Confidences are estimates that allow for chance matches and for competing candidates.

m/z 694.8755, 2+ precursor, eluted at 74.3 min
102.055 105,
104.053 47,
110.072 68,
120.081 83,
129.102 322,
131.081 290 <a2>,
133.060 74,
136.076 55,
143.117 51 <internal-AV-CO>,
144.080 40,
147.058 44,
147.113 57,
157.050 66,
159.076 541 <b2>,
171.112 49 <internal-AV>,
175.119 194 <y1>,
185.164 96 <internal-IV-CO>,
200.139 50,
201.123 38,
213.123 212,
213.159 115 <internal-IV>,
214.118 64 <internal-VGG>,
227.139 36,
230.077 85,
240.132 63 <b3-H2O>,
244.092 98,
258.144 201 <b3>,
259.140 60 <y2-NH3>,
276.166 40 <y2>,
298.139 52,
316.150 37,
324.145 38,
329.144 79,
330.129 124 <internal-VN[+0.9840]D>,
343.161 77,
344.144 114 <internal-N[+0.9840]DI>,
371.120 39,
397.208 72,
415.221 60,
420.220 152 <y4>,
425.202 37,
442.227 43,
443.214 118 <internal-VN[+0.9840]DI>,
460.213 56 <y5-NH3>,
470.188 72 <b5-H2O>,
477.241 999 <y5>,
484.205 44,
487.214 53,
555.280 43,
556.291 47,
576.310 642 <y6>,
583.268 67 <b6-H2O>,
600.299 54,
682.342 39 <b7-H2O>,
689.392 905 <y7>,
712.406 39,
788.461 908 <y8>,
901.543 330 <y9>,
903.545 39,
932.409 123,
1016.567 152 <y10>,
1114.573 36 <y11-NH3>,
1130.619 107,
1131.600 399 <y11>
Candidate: SAVN[+0.9840]DIVLVGGSTR
How sure: 0.90
Not ruled out: SAVNDIVLVGGSTR isolated at M+1 - 0.05
A deamidated peptide is hard to tell from a heavier isotope of the unmodified one.
Modified residues: deamidation on N4; Formula: C58H101N17O22; Theoretical neutral mass: 1387.7307 Da; Precursor mass error: +4.1 ppm; Bond coverage: 11 of 13; Protein match: Heat shock 70 kDa protein cognate 4 (A0A8R2A5A3); Location: 330-343; Organism: Acyrthosiphon pisum; Observed mass: 1387.736 Da

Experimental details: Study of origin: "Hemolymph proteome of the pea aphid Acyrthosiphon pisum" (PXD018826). Sample: Acyrthosiphon pisum. Sample conditions: strain: LL01; material: hemolymph; extract: hemolymph supernatant, 2D gel spot, trypsin digest; fraction: 2D gel spot 7. The protein sample was treated with trypsin for digestion. Instrument | Q Exactive.